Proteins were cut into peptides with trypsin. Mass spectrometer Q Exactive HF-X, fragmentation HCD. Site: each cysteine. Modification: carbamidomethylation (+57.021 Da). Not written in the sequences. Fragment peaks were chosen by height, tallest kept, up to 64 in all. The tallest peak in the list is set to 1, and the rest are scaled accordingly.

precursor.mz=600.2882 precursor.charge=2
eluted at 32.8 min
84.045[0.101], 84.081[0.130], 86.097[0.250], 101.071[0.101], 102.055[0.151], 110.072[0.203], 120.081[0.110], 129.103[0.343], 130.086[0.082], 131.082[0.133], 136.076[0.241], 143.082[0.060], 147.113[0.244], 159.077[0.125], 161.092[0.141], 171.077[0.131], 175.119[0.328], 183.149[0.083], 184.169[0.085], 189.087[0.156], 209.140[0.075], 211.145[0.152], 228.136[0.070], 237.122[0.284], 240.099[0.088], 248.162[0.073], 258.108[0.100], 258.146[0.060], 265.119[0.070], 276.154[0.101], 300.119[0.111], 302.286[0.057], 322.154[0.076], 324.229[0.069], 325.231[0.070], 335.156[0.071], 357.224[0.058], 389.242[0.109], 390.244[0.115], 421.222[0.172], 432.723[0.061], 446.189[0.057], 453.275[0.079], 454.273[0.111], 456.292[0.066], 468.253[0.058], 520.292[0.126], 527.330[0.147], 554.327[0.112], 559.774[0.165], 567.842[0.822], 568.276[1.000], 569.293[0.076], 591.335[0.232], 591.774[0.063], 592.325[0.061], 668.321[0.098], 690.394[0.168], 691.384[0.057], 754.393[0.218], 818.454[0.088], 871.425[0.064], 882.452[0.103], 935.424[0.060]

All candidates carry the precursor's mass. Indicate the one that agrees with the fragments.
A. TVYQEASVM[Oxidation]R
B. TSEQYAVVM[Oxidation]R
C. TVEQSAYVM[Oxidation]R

B

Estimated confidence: near certain
Identified fragments:
175.119 → y1
136.076 → Y immonium
591.335 → y5
754.393 → y6
421.222 → y3
690.394 → y6-CH4SO
189.087 → b2
102.055 → E immonium
527.330 → y5-CH4SO
161.092 → a2
171.077 → b2-H2O
520.292 → y4
300.119 → b3-H2O
882.452 → y7
84.045 → E-H2O immonium
101.071 → Q immonium
818.454 → y7-CH4SO
322.154 → y2
456.292 → y4-CH4SO
591.774 → prec-NH3(2+)
357.224 → y3-CH4SO
446.189 → b4